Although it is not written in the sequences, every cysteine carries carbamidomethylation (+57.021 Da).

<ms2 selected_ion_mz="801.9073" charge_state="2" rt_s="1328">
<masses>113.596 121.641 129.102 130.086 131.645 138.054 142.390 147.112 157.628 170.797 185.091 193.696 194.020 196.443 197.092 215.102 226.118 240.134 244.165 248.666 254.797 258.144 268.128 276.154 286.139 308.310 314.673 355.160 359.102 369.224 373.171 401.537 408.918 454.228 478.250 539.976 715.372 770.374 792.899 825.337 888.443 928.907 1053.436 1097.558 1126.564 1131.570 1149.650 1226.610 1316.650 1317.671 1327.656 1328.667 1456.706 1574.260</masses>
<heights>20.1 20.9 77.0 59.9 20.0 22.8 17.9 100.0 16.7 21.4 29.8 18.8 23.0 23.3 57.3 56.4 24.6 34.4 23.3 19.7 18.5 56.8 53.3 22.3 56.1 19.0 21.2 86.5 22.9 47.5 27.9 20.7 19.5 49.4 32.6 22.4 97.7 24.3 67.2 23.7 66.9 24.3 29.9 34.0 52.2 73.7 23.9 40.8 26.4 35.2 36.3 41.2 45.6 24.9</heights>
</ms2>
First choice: [Acetyl]-ATASVSRPGGAQTTEK (99%)
Chemical formula: C65H111N21O26 | Error: -0.5 ppm | Explained intensity: 61% | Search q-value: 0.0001 | Taxon: Sparus aurata | Neutral mass: 1601.800 Da | Order not shown by the fragments: A1-T2, S6-R7, P8-Q12
Fragment ions: {"147.112": "y1", "276.154": "y2", "478.250": "y4", "888.443": "y9", "1131.570": "y11", "1317.671": "y13", "215.102": "b2", "286.139": "b3", "373.171": "b4", "715.372": "b7", "1226.610": "b13", "1327.656": "b14", "1456.706": "b15", "129.102": "y1-H2O", "130.086": "y1-NH3", "197.092": "b2-H2O", "268.128": "b3-H2O", "355.160": "b4-H2O", "454.228": "b5-H2O", "258.144": "a3", "792.899": "prec-H2O++", "1328.667": "b14 13C"}

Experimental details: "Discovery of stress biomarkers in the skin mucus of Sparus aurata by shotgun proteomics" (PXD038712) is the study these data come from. Sample: Sparus aurata. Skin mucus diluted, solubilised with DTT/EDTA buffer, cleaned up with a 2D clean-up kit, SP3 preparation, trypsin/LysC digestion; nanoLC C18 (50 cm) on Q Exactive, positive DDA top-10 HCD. Experimental condition: material: skin mucus; treatment: hypoxia. Digestion was done with trypsin. MS instrument: Q Exactive.